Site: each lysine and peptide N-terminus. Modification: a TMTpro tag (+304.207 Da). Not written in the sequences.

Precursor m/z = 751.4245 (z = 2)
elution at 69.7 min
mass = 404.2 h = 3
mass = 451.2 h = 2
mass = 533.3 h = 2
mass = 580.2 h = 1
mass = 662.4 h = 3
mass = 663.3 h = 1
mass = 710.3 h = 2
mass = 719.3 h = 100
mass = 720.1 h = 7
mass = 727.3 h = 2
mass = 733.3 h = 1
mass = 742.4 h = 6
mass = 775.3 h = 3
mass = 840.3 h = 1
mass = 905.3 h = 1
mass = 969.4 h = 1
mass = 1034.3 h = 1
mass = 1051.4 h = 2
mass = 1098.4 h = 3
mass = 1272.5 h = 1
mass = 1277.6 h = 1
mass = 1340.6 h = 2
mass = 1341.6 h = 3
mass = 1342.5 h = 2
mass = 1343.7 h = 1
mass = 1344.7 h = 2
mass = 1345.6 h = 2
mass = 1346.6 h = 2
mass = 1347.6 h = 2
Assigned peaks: 451.2 -> y1 +K | 580.2 -> y2 +E | 727.3 -> y3 +M(+15.99) | 1098.4 -> y6 +EEI | 404.2 -> b1 +V | 533.3 -> b2 +E | 662.4 -> b3 +E | 775.3 -> b4 +I | 1051.4 -> b6 +M(+15.99)E | 742.4 -> parent-H2O 2+ | 663.3 -> b3 M+1
ID: VEEIM(+15.99)EK
Certainty: strong, 90%
Calculated mass: 1500.8355 Da
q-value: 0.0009
Organism: Homo sapiens
Measured neutral mass: 1500.834 Da
Order not shown by the fragments: none

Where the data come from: The sample originates from Homo sapiens. Digest: trypsin. Instrument used: Orbitrap Fusion Lumos. Fragmentation used: CID. Fragments were measured at unit resolution, so match them within 0.5 m/z.